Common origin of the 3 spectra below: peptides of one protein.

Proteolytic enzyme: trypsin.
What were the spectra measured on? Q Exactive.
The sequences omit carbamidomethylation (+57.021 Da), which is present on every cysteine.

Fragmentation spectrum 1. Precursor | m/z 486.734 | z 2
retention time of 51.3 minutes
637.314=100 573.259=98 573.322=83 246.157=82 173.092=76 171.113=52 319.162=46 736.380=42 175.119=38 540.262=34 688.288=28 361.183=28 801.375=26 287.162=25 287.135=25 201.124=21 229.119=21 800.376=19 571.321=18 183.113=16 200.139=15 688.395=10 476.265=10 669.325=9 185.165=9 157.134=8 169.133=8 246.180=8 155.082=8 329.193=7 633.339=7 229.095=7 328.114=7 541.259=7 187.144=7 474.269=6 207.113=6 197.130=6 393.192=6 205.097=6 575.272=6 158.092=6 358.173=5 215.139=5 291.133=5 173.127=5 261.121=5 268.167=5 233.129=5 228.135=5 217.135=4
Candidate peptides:
* TAYPFM[Oxidation]AR	99%
Labelled peaks: 175.119 (y1); 246.157 (y2); 393.192 (y3); 540.262 (y4); 637.314 (y5); 319.162 (y5(2+)); 800.376 (y6); 173.092 (b2); 158.092 (y1-17); 329.193 (y3-64); 476.265 (y4-64); 287.162 (y5-64(2+)); 736.380 (y6-64); 155.082 (b2-18)

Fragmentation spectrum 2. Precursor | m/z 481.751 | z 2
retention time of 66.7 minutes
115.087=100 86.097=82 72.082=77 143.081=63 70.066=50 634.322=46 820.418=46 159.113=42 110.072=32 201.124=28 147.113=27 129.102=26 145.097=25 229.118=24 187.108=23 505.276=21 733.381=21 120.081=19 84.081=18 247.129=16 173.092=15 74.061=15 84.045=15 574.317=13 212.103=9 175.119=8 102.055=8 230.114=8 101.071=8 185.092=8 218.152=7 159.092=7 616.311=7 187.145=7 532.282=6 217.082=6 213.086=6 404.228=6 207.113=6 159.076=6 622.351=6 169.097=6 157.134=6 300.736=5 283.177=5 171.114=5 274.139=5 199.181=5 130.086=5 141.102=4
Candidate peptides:
* AASVETWAK	99%
Labelled peaks: 147.113 (y1); 218.152 (y2); 404.228 (y3); 505.276 (y4); 634.322 (y5); 733.381 (y6); 820.418 (y7); 143.081 (b2); 230.114 (b3); 129.102 (y1-18); 130.086 (y1-17); 201.124 (y2-17); 616.311 (y5-18); 212.103 (b3-18); 115.087 (a2); 159.076 (internal-AS); 159.113 (internal-SV-28); 169.097 (internal-SV-18); 187.108 (internal-SV); 229.118 (internal-VE); 72.082 (imm(V)); 74.061 (imm(T)); 84.045 (imm(E-18)); 84.081 (imm(K-17)); 102.055 (imm(E)); 159.092 (imm(W))

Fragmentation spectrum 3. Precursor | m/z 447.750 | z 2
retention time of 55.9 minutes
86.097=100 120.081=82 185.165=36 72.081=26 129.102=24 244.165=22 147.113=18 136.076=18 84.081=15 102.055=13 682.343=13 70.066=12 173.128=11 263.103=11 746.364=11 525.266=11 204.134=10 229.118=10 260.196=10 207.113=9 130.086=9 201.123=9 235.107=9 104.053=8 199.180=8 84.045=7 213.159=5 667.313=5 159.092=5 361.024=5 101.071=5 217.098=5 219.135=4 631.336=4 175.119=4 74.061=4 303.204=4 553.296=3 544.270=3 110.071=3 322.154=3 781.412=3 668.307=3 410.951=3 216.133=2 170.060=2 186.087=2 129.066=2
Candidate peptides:
* LVESYVGK	99%
Labelled peaks: 147.113 (y1); 204.134 (y2); 303.204 (y3); 553.296 (y5); 682.343 (y6); 781.412 (y7); 213.159 (b2); 129.102 (y1-18); 130.086 (y1-17); 185.165 (a2); 201.123 (internal-VE-28); 229.118 (internal-VE); 72.081 (imm(V)); 84.045 (imm(E-18)); 84.081 (imm(K-17)); 86.097 (imm(L/I)); 102.055 (imm(E)); 136.076 (imm(Y))

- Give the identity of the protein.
  assimilatory sulfite reductase (ferredoxin) (THAPSDRAFT_270365, B8BZI8, Thalassiosira pseudonana).

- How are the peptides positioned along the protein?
  AASVETWAK (276-284), LVESYVGK (429-436), TAYPFMAR (623-630).

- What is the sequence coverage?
  4%, that is 25 of 683 residues.